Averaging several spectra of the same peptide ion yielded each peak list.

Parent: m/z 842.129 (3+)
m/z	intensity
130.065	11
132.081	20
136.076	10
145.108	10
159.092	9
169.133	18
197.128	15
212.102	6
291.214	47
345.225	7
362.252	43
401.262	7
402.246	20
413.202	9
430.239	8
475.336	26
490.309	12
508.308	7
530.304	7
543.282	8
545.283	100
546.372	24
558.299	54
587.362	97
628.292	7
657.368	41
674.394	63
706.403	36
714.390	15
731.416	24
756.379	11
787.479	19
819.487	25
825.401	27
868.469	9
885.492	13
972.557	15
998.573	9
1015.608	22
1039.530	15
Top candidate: [iTRAQ4plex]-WVDPNSPVLLEDPVLC[Carbamidomethyl]ALAK[iTRAQ4plex] (prob. 0.99)
Mods: an iTRAQ 4-plex tag on the N-terminus, carbamidomethylation on C16 and an iTRAQ 4-plex tag on K20; Formula: C110[13C]6H186N26[15N]2O32S; Calculated monoisotopic mass: 2523.3651 Da; Matched intensity: 49%; Cleavages seen: 10 of 19; Residues the ladder does not order: W1-D3, P4-N5, S6-V8, L9-D12, P13-V14
Identified fragments: 291.21: y1; 362.25: y2; 475.34: y3; 546.37: y4; 706.40: y5; 819.49: y6; 1015.61: y8; 508.31: y8(2+); 545.28: b3; 756.38: b5; 1039.53: b8; 345.23: y2-NH3; 998.57: y8-NH3; 825.40: b6-H2O; 169.13: internal-PV-CO; 197.13: internal-PV; 212.10: internal-PN; 159.09: W immonium; 145.11: cleaved tag

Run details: Species of origin: Plasmodium falciparum. Fragmentation | HCD.